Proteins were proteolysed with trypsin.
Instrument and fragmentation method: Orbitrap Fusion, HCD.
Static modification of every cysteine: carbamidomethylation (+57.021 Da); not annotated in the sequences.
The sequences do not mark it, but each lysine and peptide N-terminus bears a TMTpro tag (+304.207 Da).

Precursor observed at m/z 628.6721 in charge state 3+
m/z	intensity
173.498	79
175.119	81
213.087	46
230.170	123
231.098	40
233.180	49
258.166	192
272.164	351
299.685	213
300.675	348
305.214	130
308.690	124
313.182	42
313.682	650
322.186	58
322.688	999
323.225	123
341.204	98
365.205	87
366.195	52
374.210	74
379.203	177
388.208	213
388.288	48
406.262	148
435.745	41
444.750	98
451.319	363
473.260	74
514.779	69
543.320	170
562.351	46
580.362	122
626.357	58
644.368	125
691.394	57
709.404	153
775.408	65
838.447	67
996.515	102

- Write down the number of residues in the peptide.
  11 amino acid residues.

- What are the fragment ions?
  213.087: int. TE-H2O | 231.098: int. TE | 272.164: b2++ | 305.214: tag ion | 313.682: b3-H2O++ | 322.688: b3++ | 379.203: b4-H2O++ | 388.208: b4++ | 406.262: b1+ | 435.745: b5-H2O++ | 444.750: b5++ | 451.319: y1+ | 473.260: b6++ | 514.779: b7-H2O++ | 543.320: b2+ | 562.351: y2-H2O+ | 580.362: y2+ | 626.357: b3-H2O+ | 644.368: b3+ | 691.394: y3-H2O+ | 709.404: y3+ | 775.408: b4+ | 838.447: y4+ | 996.515: y6+

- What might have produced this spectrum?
  THTMLGTEEEK
P(correct): 99%

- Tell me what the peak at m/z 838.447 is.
  m/z 838.447 is identified as y4+, representing the last 4 residues (EEEK), charge 1+.